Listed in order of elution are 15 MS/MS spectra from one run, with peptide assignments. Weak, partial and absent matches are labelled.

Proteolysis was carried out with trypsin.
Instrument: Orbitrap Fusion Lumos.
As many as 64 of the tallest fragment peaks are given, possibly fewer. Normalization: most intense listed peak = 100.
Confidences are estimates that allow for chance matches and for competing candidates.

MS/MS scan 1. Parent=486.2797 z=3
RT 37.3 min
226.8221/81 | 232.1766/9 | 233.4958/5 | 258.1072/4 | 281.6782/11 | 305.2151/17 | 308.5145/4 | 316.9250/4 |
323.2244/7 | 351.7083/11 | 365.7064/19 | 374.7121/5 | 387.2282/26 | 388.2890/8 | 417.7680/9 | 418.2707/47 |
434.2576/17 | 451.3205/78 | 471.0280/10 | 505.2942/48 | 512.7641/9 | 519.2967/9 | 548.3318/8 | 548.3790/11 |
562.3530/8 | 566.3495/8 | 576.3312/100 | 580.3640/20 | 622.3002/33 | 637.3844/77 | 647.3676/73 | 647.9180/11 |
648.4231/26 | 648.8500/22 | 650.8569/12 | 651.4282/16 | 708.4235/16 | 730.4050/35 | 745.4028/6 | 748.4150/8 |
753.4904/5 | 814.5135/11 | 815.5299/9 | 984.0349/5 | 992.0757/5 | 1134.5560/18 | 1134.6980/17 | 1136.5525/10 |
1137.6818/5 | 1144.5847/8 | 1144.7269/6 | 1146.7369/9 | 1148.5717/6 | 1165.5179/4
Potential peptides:
1) (+304.21)-EAAATAGEK(+304.21) selected as M+1 - good
Explained intensity: 50% | Order not shown by the fragments: none
Annotated peaks: 576.3312 b3; 451.3205 y1; 637.3844 y3; 647.3676 b4; 505.2942 b2; 730.4050 b5-H2O; 580.3640 y2; 434.2576 b1; 305.2151 whole tag; 708.4235 y4; 281.6782 y2-H2O++; 548.3318 a3; 748.4150 b5; 562.3530 y2-H2O; 258.1072 int. AGE

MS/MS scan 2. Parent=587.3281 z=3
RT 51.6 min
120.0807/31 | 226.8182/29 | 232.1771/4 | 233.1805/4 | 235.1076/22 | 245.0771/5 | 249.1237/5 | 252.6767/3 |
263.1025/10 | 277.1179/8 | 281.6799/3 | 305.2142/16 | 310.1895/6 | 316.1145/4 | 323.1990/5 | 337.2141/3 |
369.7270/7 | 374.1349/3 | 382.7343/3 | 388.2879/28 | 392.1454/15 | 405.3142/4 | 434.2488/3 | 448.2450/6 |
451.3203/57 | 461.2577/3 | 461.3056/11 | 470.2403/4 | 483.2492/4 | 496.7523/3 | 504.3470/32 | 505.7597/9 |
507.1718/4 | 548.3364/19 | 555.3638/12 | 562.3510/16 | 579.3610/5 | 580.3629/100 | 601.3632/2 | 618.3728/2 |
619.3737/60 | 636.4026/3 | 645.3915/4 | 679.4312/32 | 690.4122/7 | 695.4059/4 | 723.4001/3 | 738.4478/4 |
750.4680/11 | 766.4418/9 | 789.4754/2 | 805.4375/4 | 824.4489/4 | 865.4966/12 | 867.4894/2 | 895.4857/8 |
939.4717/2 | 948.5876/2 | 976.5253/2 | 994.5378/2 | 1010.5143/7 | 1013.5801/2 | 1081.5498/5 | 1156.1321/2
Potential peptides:
1) AK(+304.21)DFEDAVEK(+304.21) - firm
Explained intensity: 77% | Order not shown by the fragments: A1-K2
Annotated peaks: 580.3629 y2; 619.3737 b3; 451.3203 y1; 504.3470 b2; 679.4312 y3; 120.0807 imm. F; 235.1076 int. DF-CO; 548.3364 int. K(+304.21)D; 305.2142 whole tag; 562.3510 y2-H2O; 392.1454 int. DFE; 865.4966 y5; 750.4680 y4; 263.1025 int. DF; 766.4418 b4; 505.7597 b6++; 895.4857 b5; 277.1179 int. FE; 1010.5143 b6; 310.1895 b3++; 448.2450 b5++; 1081.5498 b7; 249.1237 int. FE-CO; 245.0771 int. ED; 695.4059 int. K(+304.21)DF; 738.4478 a4; 824.4489 int. K(+304.21)DFE; 507.1718 int. DFED; 316.1145 int. EDA; 252.6767 b2++; 281.6799 y2-H2O++; 496.7523 b6-H2O++; 374.1349 int. DFE-H2O; 867.4894 a5; 976.5253 y6-H2O; 994.5378 y6; 601.3632 b3-H2O

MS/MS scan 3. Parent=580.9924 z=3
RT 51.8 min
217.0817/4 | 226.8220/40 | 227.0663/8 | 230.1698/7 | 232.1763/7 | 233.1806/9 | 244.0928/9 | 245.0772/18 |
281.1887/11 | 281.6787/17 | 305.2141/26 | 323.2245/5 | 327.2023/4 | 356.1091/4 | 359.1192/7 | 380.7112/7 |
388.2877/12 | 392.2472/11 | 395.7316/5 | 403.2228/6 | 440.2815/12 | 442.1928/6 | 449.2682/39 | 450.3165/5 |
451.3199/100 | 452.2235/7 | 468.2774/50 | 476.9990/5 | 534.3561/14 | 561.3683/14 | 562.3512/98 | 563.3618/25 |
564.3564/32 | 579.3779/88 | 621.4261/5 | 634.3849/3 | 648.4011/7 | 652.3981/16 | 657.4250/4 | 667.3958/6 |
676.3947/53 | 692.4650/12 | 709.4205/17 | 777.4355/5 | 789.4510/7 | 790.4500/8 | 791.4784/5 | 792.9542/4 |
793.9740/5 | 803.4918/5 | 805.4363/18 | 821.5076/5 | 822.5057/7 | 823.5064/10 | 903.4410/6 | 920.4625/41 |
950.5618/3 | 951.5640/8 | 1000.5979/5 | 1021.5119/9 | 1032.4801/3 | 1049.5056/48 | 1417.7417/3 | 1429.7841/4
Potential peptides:
1) (+304.21)-SGLNEDEIQK(+304.21) - firm
Explained intensity: 63% | Order not shown by the fragments: none
Annotated peaks: 451.3199 y1; 562.3512 b3; 579.3779 y2; 676.3947 b4; 1049.5056 b7; 920.4625 b6; 449.2682 b2; 305.2141 whole tag; 805.4363 b5; 245.0772 int. ED; 281.6787 y2-NH3++; 534.3561 a3; 561.3683 y2-H2O; 692.4650 y3; 392.2472 b1; 244.0928 int. NE; 1021.5119 a7; 227.0663 int. ED-H2O; 359.1192 int. NED; 648.4011 a4; 903.4410 b6-NH3; 803.4918 y4-H2O; 821.5076 y4; 217.0817 int. ED-CO; 1032.4801 b7-NH3

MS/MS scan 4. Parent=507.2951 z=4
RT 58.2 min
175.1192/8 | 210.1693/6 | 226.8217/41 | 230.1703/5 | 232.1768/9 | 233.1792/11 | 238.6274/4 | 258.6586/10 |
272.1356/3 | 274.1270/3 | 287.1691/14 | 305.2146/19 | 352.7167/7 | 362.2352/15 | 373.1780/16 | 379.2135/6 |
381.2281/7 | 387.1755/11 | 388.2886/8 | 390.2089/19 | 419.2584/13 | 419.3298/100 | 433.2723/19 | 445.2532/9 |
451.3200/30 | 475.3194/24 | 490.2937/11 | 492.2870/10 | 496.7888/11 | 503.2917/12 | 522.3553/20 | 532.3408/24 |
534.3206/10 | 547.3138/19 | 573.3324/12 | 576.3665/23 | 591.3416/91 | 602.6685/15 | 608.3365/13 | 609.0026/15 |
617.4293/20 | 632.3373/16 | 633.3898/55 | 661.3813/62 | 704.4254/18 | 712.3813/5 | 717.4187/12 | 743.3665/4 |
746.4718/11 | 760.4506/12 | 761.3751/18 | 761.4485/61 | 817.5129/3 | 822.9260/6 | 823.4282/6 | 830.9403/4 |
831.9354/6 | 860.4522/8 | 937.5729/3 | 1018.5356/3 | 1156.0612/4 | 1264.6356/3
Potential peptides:
1) (+304.21)-GGLEVEEITNRAK(+304.21) selected as M+2 - fair
2) (+304.21)-GGLEVEEITN(+0.98)RAK(+304.21) selected as M+1 - speculative
The 1 Da shift has two readings: isotope or deamidation.
Annotated peaks, taking the likeliest candidate: 661.3813 b4; 761.4485 b5 M+1; 633.3898 a4; 226.8217 y3+++; 451.3200 y1; 532.3408 b3; 522.3553 y2; 305.2146 whole tag; 362.2352 b1; 419.2584 b2; 760.4506 b5; 1018.5356 b7

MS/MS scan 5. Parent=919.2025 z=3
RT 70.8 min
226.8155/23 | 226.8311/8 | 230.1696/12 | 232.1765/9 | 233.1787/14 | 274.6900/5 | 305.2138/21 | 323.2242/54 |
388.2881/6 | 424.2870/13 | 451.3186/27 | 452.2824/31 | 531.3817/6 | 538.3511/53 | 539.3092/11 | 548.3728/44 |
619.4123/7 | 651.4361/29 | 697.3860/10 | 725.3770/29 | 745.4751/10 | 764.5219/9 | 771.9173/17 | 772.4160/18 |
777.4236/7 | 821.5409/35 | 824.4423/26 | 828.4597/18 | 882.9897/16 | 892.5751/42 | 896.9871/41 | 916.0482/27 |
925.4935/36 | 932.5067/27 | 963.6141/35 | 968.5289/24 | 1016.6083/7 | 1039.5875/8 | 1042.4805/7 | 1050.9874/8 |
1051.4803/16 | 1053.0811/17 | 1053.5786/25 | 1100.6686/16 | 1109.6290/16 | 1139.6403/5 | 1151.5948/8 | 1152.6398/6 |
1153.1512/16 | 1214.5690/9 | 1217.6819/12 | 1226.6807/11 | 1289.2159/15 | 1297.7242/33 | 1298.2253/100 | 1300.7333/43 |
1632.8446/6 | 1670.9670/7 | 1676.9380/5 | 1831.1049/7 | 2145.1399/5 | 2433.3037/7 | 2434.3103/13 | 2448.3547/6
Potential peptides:
1) (+304.21)-GLGRGLGSLLGGPAPEQTPAAPK(+304.21) selected as M+3 - speculative
Annotated peaks: 548.3728 y2; 451.3186 y1; 305.2138 whole tag; 745.4751 b5; 697.3860 y11-NH3++; 1016.6083 y7; 619.4123 y3; 274.6900 y2++; 1139.6403 y21++

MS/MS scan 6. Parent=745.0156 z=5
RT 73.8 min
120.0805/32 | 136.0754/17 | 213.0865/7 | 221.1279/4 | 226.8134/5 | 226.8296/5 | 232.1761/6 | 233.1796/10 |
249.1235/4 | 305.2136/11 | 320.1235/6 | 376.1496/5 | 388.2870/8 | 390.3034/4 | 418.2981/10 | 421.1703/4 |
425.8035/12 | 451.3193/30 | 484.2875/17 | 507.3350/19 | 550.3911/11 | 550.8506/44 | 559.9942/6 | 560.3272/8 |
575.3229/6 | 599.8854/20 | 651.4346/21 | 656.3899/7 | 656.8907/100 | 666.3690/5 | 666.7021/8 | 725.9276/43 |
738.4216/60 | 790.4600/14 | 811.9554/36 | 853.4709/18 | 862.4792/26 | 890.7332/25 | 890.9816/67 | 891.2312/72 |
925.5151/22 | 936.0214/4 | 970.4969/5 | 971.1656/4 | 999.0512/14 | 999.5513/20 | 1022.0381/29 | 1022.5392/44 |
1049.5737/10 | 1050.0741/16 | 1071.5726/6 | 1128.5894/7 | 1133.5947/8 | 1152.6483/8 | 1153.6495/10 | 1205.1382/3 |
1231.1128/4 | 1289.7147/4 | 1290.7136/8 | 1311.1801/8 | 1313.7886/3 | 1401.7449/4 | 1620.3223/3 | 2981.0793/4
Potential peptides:
1) (+304.21)-IK(+304.21)YSPDYFTFGDVQHDK(+304.21)DTVK(+304.21) selected as M+1 - firm
Explained intensity: 71% | Order not shown by the fragments: P5-D6, G11-D12, K17-D18
Annotated peaks: 656.8907 b6++; 738.4216 b7++; 550.8506 b4++; 1022.5392 b12++ M+1; 725.9276 y7++; 811.9554 b8++; 120.0805 imm. F; 451.3193 y1; 1022.0381 b12++; 862.4792 b9++; 925.5151 y11++; 651.4346 y3; 599.8854 y5++; 999.5513 y12++ M+1; 507.3350 b3++; 853.4709 b9-H2O++; 484.2875 y7+++; 136.0754 imm. Y; 1050.0741 y13++ M+1; 999.0512 y12++; 425.8035 b2++; 550.3911 y2; 305.2136 whole tag; 418.2981 b1; 1049.5737 y13++; 666.7021 y12+++ M+1; 560.3272 y9+++ M+1; 213.0865 int. PD; 320.1235 int. FGD; 559.9942 y9+++; 1071.5726 b13++; 376.1496 int. PDY; 666.3690 y12+++; 421.1703 int. TFGD; 936.0214 b10++; 249.1235 int. FT; 221.1279 int. FT-CO; 390.3034 a1; 1313.7886 y6

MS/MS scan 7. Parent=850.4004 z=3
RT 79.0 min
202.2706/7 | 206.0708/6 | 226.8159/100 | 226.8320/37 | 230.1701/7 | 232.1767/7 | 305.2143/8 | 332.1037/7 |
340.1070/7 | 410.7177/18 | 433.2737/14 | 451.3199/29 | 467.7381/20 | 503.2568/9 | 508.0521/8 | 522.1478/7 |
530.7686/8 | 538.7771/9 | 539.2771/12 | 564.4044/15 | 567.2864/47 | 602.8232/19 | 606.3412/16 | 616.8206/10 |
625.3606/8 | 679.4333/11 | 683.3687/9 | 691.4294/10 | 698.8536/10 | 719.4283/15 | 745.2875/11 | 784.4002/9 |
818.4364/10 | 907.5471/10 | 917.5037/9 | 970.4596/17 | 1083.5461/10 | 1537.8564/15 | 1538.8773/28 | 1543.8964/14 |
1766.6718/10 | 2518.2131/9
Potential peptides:
1) (+304.21)-QQQENAGEM(+15.99)ELADLEGFYR selected as M+1 - fair
Annotated peaks: 970.4596 y8; 433.2737 b1; 818.4364 b4; 1083.5461 y9; 784.4002 y6; 305.2143 whole tag

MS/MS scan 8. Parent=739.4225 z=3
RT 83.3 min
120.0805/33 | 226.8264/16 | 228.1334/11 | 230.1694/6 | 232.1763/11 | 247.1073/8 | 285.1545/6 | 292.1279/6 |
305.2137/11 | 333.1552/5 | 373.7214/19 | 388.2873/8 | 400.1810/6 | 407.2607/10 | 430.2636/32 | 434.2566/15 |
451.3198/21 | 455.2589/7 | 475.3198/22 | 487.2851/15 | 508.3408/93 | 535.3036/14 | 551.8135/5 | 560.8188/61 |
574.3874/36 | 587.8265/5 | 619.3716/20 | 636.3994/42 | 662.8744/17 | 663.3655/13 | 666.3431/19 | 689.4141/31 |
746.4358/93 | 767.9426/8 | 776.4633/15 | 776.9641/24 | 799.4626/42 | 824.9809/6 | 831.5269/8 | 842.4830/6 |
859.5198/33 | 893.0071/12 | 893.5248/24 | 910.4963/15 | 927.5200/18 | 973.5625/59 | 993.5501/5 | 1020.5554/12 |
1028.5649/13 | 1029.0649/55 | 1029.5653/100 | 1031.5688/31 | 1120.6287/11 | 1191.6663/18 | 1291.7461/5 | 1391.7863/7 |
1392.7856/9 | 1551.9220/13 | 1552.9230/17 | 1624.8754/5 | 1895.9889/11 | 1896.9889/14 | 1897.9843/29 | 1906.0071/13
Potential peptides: no confident match

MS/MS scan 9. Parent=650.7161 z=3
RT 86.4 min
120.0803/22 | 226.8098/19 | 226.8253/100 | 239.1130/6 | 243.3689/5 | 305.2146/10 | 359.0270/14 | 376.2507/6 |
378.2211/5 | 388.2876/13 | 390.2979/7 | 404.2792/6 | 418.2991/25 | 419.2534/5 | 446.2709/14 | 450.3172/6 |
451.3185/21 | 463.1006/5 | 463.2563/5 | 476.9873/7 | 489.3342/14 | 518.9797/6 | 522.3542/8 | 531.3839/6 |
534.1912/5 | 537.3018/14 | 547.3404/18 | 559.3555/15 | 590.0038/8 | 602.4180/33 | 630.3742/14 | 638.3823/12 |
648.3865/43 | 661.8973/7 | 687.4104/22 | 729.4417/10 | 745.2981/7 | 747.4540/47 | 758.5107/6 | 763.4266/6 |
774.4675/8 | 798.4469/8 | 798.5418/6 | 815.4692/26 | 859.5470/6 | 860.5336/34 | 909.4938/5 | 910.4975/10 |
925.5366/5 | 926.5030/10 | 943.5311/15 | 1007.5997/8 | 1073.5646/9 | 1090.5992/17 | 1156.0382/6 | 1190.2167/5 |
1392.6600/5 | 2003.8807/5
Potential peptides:
1) (+304.21)-LQ(+0.98)TVLFQQQLGTLR - firm
Explained intensity: 48% | Order not shown by the fragments: G11-R14
Annotated peaks: 747.4540 b4; 648.3865 b3; 860.5336 b5; 815.4692 y7; 418.2991 b1; 687.4104 y6; 120.0803 imm. F; 547.3404 b2; 1090.5992 y9; 943.5311 y8; 559.3555 y5; 446.2709 y4; 630.3742 b3-H2O; 729.4417 b4-H2O; 305.2146 whole tag; 926.5030 y8-NH3; 1073.5646 y9-NH3; 1007.5997 b6; 798.4469 y7-NH3; 390.2979 a1; 463.2563 y8-H2O++

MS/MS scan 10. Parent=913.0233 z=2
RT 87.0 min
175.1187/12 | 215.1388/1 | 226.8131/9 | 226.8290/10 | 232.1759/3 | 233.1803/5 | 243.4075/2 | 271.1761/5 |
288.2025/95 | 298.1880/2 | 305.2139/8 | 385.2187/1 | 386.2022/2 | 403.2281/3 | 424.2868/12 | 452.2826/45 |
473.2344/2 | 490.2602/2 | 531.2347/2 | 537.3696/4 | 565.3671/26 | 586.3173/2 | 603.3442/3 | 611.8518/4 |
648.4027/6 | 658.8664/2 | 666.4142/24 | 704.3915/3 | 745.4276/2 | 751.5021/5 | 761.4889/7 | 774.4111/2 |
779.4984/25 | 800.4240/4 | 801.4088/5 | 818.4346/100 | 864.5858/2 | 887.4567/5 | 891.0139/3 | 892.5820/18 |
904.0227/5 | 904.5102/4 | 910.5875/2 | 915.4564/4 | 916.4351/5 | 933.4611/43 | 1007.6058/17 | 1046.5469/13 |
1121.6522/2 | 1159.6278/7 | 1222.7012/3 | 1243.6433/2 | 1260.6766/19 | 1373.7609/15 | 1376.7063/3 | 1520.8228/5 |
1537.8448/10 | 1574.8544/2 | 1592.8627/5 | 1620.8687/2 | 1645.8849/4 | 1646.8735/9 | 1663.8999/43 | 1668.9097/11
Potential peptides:
1) (+304.21)-FITIIN(+0.98)NTLSDIR - firm
Explained intensity: 82% | Order not shown by the fragments: none
Annotated peaks: 818.4346 y7; 288.2025 y2; 452.2826 b1; 933.4611 y8; 565.3671 b2; 779.4984 b4; 666.4142 b3; 1260.6766 y11; 892.5820 b5; 1007.6058 b6; 1373.7609 y12; 1046.5469 y9; 175.1187 y1; 424.2868 a1; 1537.8448 b11; 305.2139 whole tag; 1159.6278 y10; 761.4889 b4-H2O; 648.4027 b3-H2O; 271.1761 y2-NH3; 916.4351 y8-NH3; 1520.8228 b11-NH3; 801.4088 y7-NH3; 751.5021 a4; 904.0227 prec-H2O++; 904.5102 prec-NH3++; 537.3696 a2; 915.4564 y8-H2O; 800.4240 y7-H2O; 704.3915 y6; 603.3442 y5; 1222.7012 b8; 403.2281 y3; 490.2602 y4; 864.5858 a5; 1121.6522 b7; 473.2344 y4-NH3; 1243.6433 y11-NH3; 586.3173 y5-NH3; 386.2022 y3-NH3; 215.1388 int. IT; 385.2187 y3-H2O

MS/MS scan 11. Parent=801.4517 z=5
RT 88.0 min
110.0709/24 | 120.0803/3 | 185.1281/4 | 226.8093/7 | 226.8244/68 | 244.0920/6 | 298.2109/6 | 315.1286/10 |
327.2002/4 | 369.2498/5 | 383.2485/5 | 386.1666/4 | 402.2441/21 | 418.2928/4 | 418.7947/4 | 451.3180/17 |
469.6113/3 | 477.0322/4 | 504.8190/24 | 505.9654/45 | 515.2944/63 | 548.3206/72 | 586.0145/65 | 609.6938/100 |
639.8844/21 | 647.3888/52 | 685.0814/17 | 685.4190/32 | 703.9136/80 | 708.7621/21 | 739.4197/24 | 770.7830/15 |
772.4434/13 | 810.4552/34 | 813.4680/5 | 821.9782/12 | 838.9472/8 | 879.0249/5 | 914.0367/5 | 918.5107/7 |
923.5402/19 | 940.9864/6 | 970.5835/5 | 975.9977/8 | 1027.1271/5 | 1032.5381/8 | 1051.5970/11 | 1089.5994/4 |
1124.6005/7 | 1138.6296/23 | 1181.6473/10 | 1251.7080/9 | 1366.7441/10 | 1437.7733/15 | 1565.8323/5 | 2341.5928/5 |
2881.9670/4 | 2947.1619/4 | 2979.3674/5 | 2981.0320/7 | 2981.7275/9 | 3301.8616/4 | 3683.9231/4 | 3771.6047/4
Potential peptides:
1) (+304.21)-VK(+304.21)GN(+0.98)GVNQHVLAILAADQQADLSQLASHIGGLR - good
Explained intensity: 78% | Order not shown by the fragments: V1-K2, G3-N4, G5-N7, A16-D17, S27-I29, G30-R33
Annotated peaks: 609.6938 b12+++; 703.9136 b8++; 548.3206 b10+++; 586.0145 b11+++; 515.2944 b9+++; 647.3888 b13+++; 810.4552 y8; 685.4190 b14+++ M+1; 739.4197 y7; 504.8190 b4++; 110.0709 imm. H; 1138.6296 y11; 639.8844 b7++; 708.7621 b15+++; 402.2441 y4; 923.5402 y9; 685.0814 b14+++; 770.7830 b17+++; 1437.7733 y14; 772.4434 b9++; 821.9782 b10++; 1051.5970 y10; 1366.7441 y13; 315.1286 int. ADQ; 1251.7080 y12; 975.9977 y19++; 1032.5381 y20++; 1124.6005 y22++; 244.0920 int. DQ; 298.2109 int. LAI; 1027.1271 b14++; 1565.8323 y15; 813.4680 b18+++; 369.2498 int. AILA; 970.5835 b13++; 914.0367 b12++; 418.7947 b2++; 386.1666 int. N(+0.98)GVN; 185.1281 int. LA

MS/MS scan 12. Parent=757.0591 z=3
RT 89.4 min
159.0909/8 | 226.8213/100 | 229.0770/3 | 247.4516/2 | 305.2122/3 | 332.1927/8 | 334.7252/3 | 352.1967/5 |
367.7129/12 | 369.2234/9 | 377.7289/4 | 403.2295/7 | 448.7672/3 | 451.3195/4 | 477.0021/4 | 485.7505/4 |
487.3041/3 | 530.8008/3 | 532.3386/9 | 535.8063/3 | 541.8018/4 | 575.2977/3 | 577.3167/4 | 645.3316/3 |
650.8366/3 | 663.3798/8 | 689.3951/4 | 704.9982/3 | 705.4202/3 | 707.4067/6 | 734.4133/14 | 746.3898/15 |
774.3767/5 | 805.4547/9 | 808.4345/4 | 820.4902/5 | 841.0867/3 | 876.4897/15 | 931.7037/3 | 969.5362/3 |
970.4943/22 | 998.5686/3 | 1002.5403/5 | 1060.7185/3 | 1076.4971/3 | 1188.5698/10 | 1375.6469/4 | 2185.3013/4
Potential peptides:
1) (+304.21)-NIMAAAW(+15.99)SMPVEFEPPR selected as M+3 - fair
2) (+304.21)-NIMAAAWSM(+15.99)PVEFEPPR selected as M+3 - speculative
Same sequence; the site is what is uncertain.
Annotated peaks, taking the likeliest candidate: 970.4943 y8; 876.4897 b6; 734.4133 b4; 1188.5698 y10; 369.2234 y3; 805.4547 b5; 532.3386 b2; 663.3798 b3; 159.0909 imm. W; 774.3767 y6; 352.1967 y3-NH3; 485.7505 y8++; 305.2122 whole tag; 645.3316 y5

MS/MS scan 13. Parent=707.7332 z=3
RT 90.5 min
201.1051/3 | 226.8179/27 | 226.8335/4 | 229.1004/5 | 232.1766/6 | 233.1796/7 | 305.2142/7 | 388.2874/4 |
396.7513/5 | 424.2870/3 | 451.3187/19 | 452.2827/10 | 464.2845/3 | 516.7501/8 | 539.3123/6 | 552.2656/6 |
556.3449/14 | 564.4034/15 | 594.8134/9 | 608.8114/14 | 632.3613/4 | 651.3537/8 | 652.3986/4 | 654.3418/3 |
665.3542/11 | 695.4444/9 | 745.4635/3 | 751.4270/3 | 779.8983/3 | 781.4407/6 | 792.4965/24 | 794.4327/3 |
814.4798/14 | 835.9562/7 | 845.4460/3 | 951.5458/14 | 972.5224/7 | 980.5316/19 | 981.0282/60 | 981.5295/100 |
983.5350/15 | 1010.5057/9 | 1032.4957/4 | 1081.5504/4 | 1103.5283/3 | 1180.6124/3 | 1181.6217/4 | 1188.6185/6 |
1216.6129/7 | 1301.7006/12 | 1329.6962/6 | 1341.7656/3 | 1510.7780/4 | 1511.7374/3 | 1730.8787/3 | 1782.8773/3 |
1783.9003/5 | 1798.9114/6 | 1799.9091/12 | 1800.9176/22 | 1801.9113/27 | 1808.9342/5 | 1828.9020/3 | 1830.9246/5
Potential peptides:
1) (+304.21)-FSLEGGDALIPMLK(+304.21) with a sodium ion in place of a proton (+21.982 Da); the site is not settled - good
Annotated peaks: 792.4965 y4; 451.3187 y1; 564.4034 y2; 1301.7006 a10; 452.2827 b1; 695.4444 y3; 305.2142 whole tag; 1216.6129 b9; 1188.6185 a9; 1329.6962 b10; 539.3123 b2; 781.4407 b4; 396.7513 y4++; 1032.4957 b7; 652.3986 b3; 1103.5283 b8; 424.2870 a1

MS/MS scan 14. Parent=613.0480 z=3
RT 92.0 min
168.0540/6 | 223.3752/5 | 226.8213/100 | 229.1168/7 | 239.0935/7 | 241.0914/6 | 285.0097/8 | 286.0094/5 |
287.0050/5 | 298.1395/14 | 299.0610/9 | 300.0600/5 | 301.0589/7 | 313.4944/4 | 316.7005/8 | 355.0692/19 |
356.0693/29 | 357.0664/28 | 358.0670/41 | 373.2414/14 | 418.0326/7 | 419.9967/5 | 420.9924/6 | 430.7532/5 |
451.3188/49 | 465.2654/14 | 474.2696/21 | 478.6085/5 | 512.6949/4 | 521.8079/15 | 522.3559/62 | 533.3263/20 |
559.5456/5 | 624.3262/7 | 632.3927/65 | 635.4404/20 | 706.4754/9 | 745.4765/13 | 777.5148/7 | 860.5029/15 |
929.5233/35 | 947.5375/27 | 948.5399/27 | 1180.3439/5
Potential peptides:
1) (+304.21)-DLVLN(+0.98)SIAALAK(+304.21) - good
Explained intensity: 46% | Order not shown by the fragments: D1-L2
Annotated peaks: 632.3927 b3; 522.3559 y2; 451.3188 y1; 929.5233 b6-H2O; 948.5399 b6 M+1; 947.5375 b6; 533.3263 b2; 635.4404 y3; 860.5029 b5; 745.4765 b4; 706.4754 y4; 777.5148 y5; 229.1168 int. LN(+0.98)

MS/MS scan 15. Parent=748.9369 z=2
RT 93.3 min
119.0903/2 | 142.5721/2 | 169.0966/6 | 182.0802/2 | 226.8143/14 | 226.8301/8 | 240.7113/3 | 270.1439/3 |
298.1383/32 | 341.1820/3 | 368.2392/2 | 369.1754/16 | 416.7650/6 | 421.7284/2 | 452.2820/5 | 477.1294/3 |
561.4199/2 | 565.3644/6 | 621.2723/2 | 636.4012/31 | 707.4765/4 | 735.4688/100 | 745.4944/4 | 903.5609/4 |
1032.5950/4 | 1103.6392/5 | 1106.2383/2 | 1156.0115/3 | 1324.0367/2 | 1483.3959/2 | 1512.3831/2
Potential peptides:
1) (+304.21)-FLAVPAEALVY - firm
Explained intensity: 76% | Order not shown by the fragments: P5-A6, L9-V10
Annotated peaks: 735.4688 b4; 298.1383 int. PAE; 636.4012 b3; 369.1754 int. PAEA; 169.0966 int. PA; 565.3644 b2; 1103.6392 b8; 452.2820 b1; 903.5609 b6; 707.4765 a4; 1032.5950 b7; 182.0802 y1